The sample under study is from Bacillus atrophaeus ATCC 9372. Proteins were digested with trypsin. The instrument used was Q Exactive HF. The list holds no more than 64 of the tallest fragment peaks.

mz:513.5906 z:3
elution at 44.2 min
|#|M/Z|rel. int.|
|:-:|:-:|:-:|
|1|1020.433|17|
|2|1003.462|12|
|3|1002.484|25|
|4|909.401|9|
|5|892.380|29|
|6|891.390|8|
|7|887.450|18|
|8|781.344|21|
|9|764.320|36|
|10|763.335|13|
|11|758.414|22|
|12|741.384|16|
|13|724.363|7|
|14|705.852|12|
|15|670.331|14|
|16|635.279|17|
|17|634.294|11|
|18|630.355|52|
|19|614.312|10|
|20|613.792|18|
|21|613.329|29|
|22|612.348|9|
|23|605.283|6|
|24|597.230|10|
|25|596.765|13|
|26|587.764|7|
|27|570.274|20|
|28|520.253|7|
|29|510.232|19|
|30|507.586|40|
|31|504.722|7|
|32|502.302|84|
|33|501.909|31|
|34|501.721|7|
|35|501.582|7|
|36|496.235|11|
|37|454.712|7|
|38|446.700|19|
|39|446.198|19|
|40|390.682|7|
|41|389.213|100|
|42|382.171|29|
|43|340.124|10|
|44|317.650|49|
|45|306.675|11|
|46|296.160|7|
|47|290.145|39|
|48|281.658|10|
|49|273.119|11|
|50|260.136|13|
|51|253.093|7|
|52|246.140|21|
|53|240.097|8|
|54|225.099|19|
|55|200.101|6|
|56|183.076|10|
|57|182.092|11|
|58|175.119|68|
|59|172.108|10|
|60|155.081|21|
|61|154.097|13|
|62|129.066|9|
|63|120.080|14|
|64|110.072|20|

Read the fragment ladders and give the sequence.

For the precursor at m/z 513.5906 in charge state 3+, the neutral mass is 1537.750 Da.

The y ions, taken from the C-terminus, build up from water plus a proton (19.018):
y1 175.119: +156.101 = R
y2 290.145: +115.026 = D
y3 389.213: +99.068 = V
y4 502.302: +113.089 = L/I
y5 630.355: +128.053 = Q
y6 758.414: +128.059 = Q
y7 887.450: +129.036 = E
y8 1002.484: +115.034 = D
From the final y ion to the whole peptide (MH+): 536.27 = a gap (residues unknown)

b series, reading in from the N-terminus, initial value a proton (1.007):
b2 200.101: +199.094 = a gap that may be A + Q (this step gives no order)
b 781.344: +581.243 = a gap (residues unknown)
b 909.401: +128.057 = Q

Between the cleavages of b 200.101 and y 1002.484, by the precursor mass: 337.18 = a gap (residues unknown)

From these steps alone: {199.094}{337.18}DEQQLVDR. L is written for L/I.

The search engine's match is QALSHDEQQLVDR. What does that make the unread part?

Gap 199.094 -> QA (199.096)
Gap 337.18 -> LSH (337.175)
The peptide's calculated mass is 1537.748 Da.

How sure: almost certain
Labelled peaks: 175.12 -> y1, 290.15 -> y2, 389.21 -> y3, 502.30 -> y4, 630.36 -> y5, 758.41 -> y6, 887.45 -> y7, 1002.48 -> y8, 570.27 -> y9²⁺, 613.79 -> y10²⁺, 670.33 -> y11²⁺, 705.85 -> y12²⁺, 200.10 -> b2, 781.34 -> b7, 909.40 -> b8, 273.12 -> y2-NH3, 612.35 -> y5-H2O, 613.33 -> y5-NH3, 306.68 -> y5-H2O²⁺, 741.38 -> y6-NH3, 605.28 -> y10-NH3²⁺, 182.09 -> b2-H2O, 183.08 -> b2-NH3, 296.16 -> b3-NH3, 520.25 -> b5-NH3, 260.14 -> b5-H2O²⁺, 634.29 -> b6-H2O, 635.28 -> b6-NH3, 317.65 -> b6-H2O²⁺, 763.34 -> b7-H2O, 764.32 -> b7-NH3, 382.17 -> b7-H2O²⁺, 891.39 -> b8-H2O, 892.38 -> b8-NH3, 446.20 -> b8-H2O²⁺, 1020.43 -> b9-NH3, 510.23 -> b9-H2O²⁺, 172.11 -> a2, 507.59 -> p-H2O³⁺, 225.10 -> int. SH, 253.09 -> int. HD, 340.12 -> int. SHD, 110.07 -> imm(H), 446.70 -> b8-H2O²⁺ isotope